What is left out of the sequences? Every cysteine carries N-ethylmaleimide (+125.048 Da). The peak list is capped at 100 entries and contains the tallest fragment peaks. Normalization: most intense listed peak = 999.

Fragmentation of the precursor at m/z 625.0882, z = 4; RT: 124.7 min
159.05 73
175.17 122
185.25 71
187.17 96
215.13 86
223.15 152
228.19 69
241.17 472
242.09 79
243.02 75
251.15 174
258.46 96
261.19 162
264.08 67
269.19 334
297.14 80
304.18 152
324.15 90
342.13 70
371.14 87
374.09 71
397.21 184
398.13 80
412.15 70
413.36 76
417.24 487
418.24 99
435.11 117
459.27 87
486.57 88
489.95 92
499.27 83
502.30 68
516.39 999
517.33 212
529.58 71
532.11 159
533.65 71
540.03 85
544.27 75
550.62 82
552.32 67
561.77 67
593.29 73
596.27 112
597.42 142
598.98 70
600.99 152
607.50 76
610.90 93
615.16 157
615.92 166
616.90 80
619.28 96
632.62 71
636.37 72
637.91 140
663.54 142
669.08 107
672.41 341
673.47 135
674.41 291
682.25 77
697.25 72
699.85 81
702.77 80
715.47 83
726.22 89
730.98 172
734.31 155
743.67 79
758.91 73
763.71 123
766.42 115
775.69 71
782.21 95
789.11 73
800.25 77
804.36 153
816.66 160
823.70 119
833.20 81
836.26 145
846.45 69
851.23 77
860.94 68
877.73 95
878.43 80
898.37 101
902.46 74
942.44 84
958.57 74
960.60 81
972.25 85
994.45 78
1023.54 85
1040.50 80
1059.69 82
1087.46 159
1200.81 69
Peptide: (+42.01)-LLQYSDALEHLLTTGQGVVLER (85%); alternatively something else (15%)
Modified residues: acetylation on the N-terminus
Formula: C111H181N29O36
Share of listed intensity explained: 36%
Backbone bonds with an ion: 12 of 21
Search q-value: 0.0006
Protein's organism: Homo sapiens
Neutral mass: 2496.324 Da
Fragment annotation: y1 at 175.17, a2 at 241.17, b2-18 at 251.15, b2 at 269.19, y2 at 304.18, b3 at 397.21, y3 at 417.24, y3 iso1 at 418.24, y4-17 at 499.27, y4 at 516.39, y4 iso1 at 517.33, y5-18 at 597.42, b11^2 at 663.54, y6 at 672.41, y6 iso1 at 673.47, y15^2 at 833.20, b17^2 at 942.44, y9 at 958.57, y10 at 1059.69

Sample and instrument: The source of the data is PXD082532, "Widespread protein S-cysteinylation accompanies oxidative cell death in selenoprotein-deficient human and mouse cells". Species in the dataset: Homo sapiens and Mus musculus. Conditions of this sample: extract: in-gel tryptic digest. enzyme=trypsin. Data were collected with HCD fragmentation on Orbitrap Fusion Lumos. Fragment m/z values are accurate only to about 0.5.